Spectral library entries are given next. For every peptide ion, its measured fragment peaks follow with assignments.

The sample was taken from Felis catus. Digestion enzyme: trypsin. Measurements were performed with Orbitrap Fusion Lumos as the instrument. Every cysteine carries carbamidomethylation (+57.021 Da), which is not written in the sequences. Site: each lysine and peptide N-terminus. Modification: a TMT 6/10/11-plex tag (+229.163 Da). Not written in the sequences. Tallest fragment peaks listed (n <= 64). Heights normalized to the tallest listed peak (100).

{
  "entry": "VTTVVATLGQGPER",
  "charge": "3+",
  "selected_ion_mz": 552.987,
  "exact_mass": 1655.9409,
  "data": [[102.009, 7], [102.055, 9, "imm E"], [106.321, 9], [110.071, 21], [110.354, 8], [110.367, 9], [110.372, 9], [110.376, 7], [113.155, 9], [114.462, 8], [115.569, 9], [116.749, 9], [120.081, 37], [125.130, 10], [135.533, 9], [136.075, 14], [159.091, 13], [175.119, 37, "y1"], [178.238, 49], [187.018, 11], [193.092, 13], [230.170, 92, "intact tag"], [252.628, 11], [269.364, 16], [288.203, 39], [291.712, 13], [304.871, 14], [340.700, 14], [350.883, 12], [376.276, 41], [377.238, 20], [379.194, 14], [390.728, 14], [441.209, 18, "y4-NH3"], [444.301, 15], [458.233, 28, "y4"], [490.323, 17], [513.324, 19, "b3-H2O"], [528.333, 22], [531.333, 35, "b3"], [563.321, 24], [586.292, 16, "y5"], [630.402, 90, "b4"], [632.321, 13], [643.317, 100, "y6"], [662.325, 24], [712.902, 36], [729.472, 41, "b5"], [756.401, 33, "y7"], [800.510, 35, "b6"], [817.466, 54], [849.098, 15], [857.445, 19, "y8"], [883.548, 17, "b7-H2O"], [910.476, 27, "y9-H2O"], [928.486, 24, "y9"], [947.533, 27], [949.536, 19], [1394.057, 15], [1602.016, 15]]
}
Estimated probability: 99%

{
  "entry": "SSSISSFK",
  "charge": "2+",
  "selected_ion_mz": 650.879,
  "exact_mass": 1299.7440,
  "data": [[110.071, 27], [120.080, 10, "imm F"], [173.149, 6], [175.156, 8], [178.240, 8], [186.152, 7], [230.158, 5], [230.169, 100, "intact tag"], [248.179, 43], [273.212, 7], [289.207, 6, "a1"], [317.201, 16, "b1"], [358.227, 19], [363.191, 8], [376.274, 47, "y1"], [404.232, 13, "b2"], [411.633, 5], [447.311, 30], [457.294, 14], [491.264, 26, "b3"], [517.277, 6], [523.345, 10, "y2"], [545.274, 23], [556.361, 7], [560.393, 6], [576.351, 13, "a4"], [578.351, 20], [604.346, 21, "b4"], [610.373, 11, "y3"], [616.308, 7], [618.862, 8], [629.418, 8], [635.872, 7], [641.871, 35, "precursor-H2O(2+)"], [674.317, 20], [691.378, 21, "b5"], [697.404, 32, "y4"], [741.438, 6], [745.472, 12], [778.410, 18, "b6"], [793.388, 5], [810.486, 13, "y5"], [812.407, 9], [821.387, 11], [844.540, 14], [844.634, 5], [897.499, 9], [907.462, 7, "b7-H2O"], [925.475, 8, "b7"], [942.948, 6], [943.486, 10], [943.605, 7], [984.546, 16, "y7"], [992.122, 6], [1033.457, 12], [1071.577, 25], [1115.604, 9], [1127.612, 7], [1128.613, 7], [1142.618, 32], [1143.597, 7], [1143.716, 11], [1144.620, 55], [1145.626, 92]]
}
Estimated probability: 99%

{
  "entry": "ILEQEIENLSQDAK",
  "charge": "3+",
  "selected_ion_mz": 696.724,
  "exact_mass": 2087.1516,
  "data": [[102.055, 8, "imm E"], [110.071, 11], [120.081, 8], [136.076, 4], [159.092, 5], [175.119, 5], [178.239, 14], [195.320, 3], [197.129, 5], [201.124, 4, "internal LS"], [215.164, 3], [216.098, 4, "internal SQ"], [216.537, 3], [217.134, 5], [221.168, 3], [222.727, 3], [226.082, 5, "internal EN-H2O"], [230.170, 31, "intact tag"], [243.134, 7, "internal LE"], [244.093, 7, "internal EN"], [328.172, 3], [336.697, 8, "y4-H2O(2+)"], [343.255, 13, "b1"], [357.224, 7], [370.489, 4], [376.276, 39, "y1"], [382.779, 4], [393.656, 4], [412.737, 4], [421.746, 6], [437.081, 4], [447.313, 53, "y2"], [456.338, 21, "b2"], [456.372, 4], [473.329, 7], [474.793, 4], [512.850, 11], [513.352, 13], [542.350, 3], [562.340, 47, "y3"], [566.575, 4], [581.363, 4], [584.397, 13], [585.380, 25, "b3"], [656.373, 10], [661.406, 4], [673.371, 12, "y4-NH3"], [690.399, 22, "y4"], [713.440, 26, "b4"], [777.430, 45, "y5"], [790.452, 8], [814.488, 8, "a5"], [842.482, 100, "b5"], [955.565, 25, "b6"], [957.535, 5], [970.511, 5], [1000.579, 5], [1004.557, 9, "y7"], [1024.690, 6], [1084.608, 20, "b7"], [1133.661, 5], [1198.651, 21, "b8"], [1565.047, 5], [1920.345, 4]]
}
Estimated probability: 99%

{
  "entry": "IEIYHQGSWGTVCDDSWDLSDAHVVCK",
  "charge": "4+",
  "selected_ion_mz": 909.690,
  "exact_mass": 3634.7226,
  "data": [[110.071, 40, "imm H"], [136.075, 7, "imm Y"], [148.220, 6], [148.228, 13], [148.246, 17], [148.255, 11], [148.263, 6], [159.091, 9, "imm W"], [183.149, 7], [209.103, 8, "internal AH"], [230.170, 21, "intact tag"], [319.173, 7], [343.253, 6, "b1"], [376.276, 19, "y1"], [436.254, 5, "y5(2+)"], [443.255, 13, "b5(2+)"], [451.768, 7], [472.298, 13, "b2"], [473.329, 12], [507.284, 13, "b6(2+)"], [535.795, 8, "b7(2+)"], [536.305, 29, "y2"], [570.307, 7, "b8-H2O(2+)"], [579.310, 7, "b8(2+)"], [585.382, 17, "b3"], [601.388, 15], [626.304, 6], [635.374, 33, "y3"], [664.388, 8], [701.363, 5], [713.404, 5], [714.410, 7], [734.444, 17, "y4"], [742.378, 7, "b11-H2O(2+)"], [742.882, 11, "b11-H2O(2+) M+1"], [748.445, 32, "b4"], [751.886, 5], [772.932, 13], [777.403, 8], [791.911, 6, "b12-H2O(2+)"], [793.430, 6], [856.512, 17], [871.506, 8, "y5"], [876.921, 22], [877.921, 100], [878.010, 6], [885.502, 10, "b5"], [888.776, 11], [956.491, 8], [976.457, 7], [995.973, 7], [1018.461, 7, "y15(2+)"], [1023.487, 5], [1039.984, 5], [1041.522, 5], [1084.552, 19], [1144.608, 6, "y8"], [1147.532, 7], [1155.602, 6], [1183.615, 16], [1300.612, 5], [1301.622, 9], [1372.665, 5], [1373.680, 7]]
}
Estimated probability: 99%